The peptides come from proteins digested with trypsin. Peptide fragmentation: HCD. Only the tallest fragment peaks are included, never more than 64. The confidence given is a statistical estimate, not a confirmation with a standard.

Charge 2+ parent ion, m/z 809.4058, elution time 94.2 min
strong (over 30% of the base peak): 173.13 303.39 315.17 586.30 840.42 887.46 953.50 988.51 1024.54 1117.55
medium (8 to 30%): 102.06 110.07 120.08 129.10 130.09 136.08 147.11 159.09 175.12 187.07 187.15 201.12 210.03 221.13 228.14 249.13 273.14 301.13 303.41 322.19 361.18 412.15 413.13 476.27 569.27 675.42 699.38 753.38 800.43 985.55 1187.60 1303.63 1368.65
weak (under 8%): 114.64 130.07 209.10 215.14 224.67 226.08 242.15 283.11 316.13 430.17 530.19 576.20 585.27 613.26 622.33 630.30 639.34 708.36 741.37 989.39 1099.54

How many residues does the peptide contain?
The peptide has 14 residues.

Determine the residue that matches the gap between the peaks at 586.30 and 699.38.
gap=113.08; residue=leucine or isoleucine (L/I); residue mass=113.08

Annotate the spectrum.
{"988.51": "y9", "586.30": "y5", "1117.55": "y10", "887.46": "y8", "173.13": "a2", "315.17": "b3", "699.38": "y6", "201.12": "b2", "800.43": "y7", "301.13": "NW internal", "273.14": "NW-CO internal", "1303.63": "y11", "175.12": "y1", "187.15": "TL-CO internal", "102.06": "Imm-E", "187.07": "GE internal", "159.09": "Imm-W", "228.14": "LN internal", "569.27": "y5-NH3", "361.18": "y3", "316.13": "WE internal", "430.17": "NWE internal", "613.26": "b5-NH3", "630.30": "b5", "215.14": "TL internal", "1099.54": "y10-H2O"}

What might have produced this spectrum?
1. SLNWETSTLPQGER: fairly high, 90%

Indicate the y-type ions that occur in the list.
y1, y3, y5, y6, y7, y8, y9, y10 and y11.

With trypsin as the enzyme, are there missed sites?
The peptide contains none.

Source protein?
glycerol kinase (Gk1, Q9W0U0), residues 519 to 532.

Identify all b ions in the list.
b2, b3 and b5.